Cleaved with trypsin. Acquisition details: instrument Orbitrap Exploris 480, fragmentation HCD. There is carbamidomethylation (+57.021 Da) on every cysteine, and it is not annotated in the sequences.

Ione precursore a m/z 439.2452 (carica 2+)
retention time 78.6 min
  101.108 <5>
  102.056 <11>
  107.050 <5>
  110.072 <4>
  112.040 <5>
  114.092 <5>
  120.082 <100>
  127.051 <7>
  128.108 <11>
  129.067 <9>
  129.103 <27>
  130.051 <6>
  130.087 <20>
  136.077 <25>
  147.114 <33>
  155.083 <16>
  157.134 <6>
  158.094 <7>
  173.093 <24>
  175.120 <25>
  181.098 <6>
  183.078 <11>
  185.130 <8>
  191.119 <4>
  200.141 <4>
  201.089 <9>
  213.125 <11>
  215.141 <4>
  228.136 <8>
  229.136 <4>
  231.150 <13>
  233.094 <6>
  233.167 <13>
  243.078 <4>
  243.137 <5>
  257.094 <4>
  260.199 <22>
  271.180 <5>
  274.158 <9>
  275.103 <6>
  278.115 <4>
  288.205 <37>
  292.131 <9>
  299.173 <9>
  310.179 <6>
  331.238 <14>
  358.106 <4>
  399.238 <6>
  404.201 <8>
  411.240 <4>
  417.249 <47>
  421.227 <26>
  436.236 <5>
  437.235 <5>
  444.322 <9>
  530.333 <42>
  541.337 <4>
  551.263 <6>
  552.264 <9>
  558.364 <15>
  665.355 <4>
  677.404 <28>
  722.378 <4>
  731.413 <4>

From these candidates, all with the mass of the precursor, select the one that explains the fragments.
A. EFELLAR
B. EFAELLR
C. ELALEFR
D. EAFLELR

D: EAFLELR. The b and y ions that match come to 1 for A, 3 for B, 2 for C and 6 for D.

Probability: 99%
Peak assignments: a1 at 102.056 | imm. F at 120.082 | y1-NH3 at 158.094 | a2 at 173.093 | y1 at 175.120 | b2-H2O at 183.078 | b2 at 201.089 | int LE-CO at 215.141 | int LE at 243.137 | y2-NH3 at 271.180 | y2 at 288.205 | y3-H2O at 399.238 | y3 at 417.249 | y4 at 530.333 | y5 at 677.404 | y6-NH3 at 731.413